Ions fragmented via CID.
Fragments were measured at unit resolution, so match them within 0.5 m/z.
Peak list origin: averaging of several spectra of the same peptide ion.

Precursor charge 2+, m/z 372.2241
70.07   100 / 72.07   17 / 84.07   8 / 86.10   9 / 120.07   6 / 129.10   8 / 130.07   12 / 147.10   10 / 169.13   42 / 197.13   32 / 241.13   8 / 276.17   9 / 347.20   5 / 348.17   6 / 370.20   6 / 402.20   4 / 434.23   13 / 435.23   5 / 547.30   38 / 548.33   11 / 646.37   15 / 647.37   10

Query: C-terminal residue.
Arginine, symbol R.

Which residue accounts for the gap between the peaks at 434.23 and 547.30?
The gap amounts to 113.07; the matching residue is leucine or isoleucine (L/I) at residue mass 113.08.

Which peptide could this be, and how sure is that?
VPLSATR, 98%

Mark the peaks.
70.07 = immonium P | 86.10 = immonium L/I | 169.13 = a2 | 197.13 = b2 | 276.17 = y2 | 347.20 = y3 | 434.23 = y4 | 435.23 = y4 isotope | 547.30 = y5 | 548.33 = y5 isotope